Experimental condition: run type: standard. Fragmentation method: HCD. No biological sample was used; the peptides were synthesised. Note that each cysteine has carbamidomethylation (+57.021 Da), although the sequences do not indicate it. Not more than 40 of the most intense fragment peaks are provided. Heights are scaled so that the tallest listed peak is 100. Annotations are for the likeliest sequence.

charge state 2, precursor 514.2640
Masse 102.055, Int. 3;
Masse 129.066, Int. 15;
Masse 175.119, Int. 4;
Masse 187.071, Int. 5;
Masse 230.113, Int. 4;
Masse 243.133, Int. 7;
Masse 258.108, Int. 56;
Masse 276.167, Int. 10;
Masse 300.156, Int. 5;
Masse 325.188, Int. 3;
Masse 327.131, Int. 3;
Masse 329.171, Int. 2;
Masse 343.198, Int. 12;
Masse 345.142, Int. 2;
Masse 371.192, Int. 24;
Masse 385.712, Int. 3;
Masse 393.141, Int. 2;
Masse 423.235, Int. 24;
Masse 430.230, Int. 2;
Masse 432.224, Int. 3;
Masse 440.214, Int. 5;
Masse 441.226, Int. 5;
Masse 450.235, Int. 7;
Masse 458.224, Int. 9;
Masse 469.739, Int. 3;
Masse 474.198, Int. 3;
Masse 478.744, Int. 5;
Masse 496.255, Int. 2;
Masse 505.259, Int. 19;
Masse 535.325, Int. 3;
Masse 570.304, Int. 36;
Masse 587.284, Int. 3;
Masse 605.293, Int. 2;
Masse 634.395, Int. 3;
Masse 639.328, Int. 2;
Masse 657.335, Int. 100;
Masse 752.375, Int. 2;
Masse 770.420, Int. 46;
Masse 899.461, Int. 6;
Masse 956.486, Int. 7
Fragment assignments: y1 (175.119) | y2 (276.167) | y3 (423.235) | y4 (570.304) | y5 (657.335) | y5^2 (329.171) | y6 (770.420) | y6^2 (385.712) | y7 (899.461) | y7^2 (450.235) | y8 (956.486) | y8^2 (478.744) | b2 (129.066) | b3 (258.108) | b4 (371.192) | b5 (458.224) | b6 (605.293) | y5-18 (639.328) | y7-18^2 (441.226) | y8-18^2 (469.739) | b5-18 (440.214) | b6-18 (587.284) | a3 (230.113) | a4 (343.198) | a5 (430.230) | prec-18^2 (505.259) | GE internal (187.071) | EL internal (243.133) | GEL internal (300.156) | imm E (102.055)
Candidate: AGELSFFTR
Estimated confidence: 99%
PTMs: none | Molecular formula: C47H70N12O14 | Intensity explained: 94% | Bonds covered: 8 of 8 | Observed mass: 1026.513 Da | Residues the ladder does not order: none